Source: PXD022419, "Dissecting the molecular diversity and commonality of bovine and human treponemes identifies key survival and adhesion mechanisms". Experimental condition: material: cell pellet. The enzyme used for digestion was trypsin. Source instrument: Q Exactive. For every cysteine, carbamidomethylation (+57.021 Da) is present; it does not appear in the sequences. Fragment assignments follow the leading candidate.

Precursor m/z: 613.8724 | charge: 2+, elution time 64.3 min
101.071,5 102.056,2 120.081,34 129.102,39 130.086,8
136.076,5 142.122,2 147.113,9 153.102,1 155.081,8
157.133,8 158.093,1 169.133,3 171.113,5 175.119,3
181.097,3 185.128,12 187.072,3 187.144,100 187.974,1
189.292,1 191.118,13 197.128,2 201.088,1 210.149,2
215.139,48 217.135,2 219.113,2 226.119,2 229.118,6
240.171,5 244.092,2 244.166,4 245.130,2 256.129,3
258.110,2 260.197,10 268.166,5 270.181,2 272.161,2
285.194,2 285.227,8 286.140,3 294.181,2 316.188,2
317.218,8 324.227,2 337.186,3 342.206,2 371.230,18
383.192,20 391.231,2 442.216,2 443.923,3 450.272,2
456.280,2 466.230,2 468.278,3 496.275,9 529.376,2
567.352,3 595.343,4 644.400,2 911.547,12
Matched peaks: 260.197 = y2 +KL, 317.218 = y3 +G, 529.376 = y5 +LV, 644.400 = y6 +D, 911.547 = y9 +PGI, 456.280 = y9++, 215.139 = b2 +TL, 316.188 = b3 +T, 197.128 = b2-H2O, 187.144 = a2, 256.129 = int. TPG, 268.166 = int. PGI, 270.181 = int. LVG, 285.194 = int. VGK, 286.140 = int. GID, 383.192 = int. PGID, 496.275 = int. PGIDL, 595.343 = int. PGIDLV
Hits:
  TLTPGIDLVGKL - high, 99%
Molecular formula: C56H99N13O17
Calculated monoisotopic mass: 1225.7282 Da
Error: +1.7 ppm
Explained intensity: 48%
Bonds covered: 6 of 11
Protein match: Alkyl hydroperoxide reductase C (ahpC, A0A0B7GXQ1)
Residues: 179-190
Order not shown by the fragments: T1-L2, P4-I6, L8-V9, K11-L12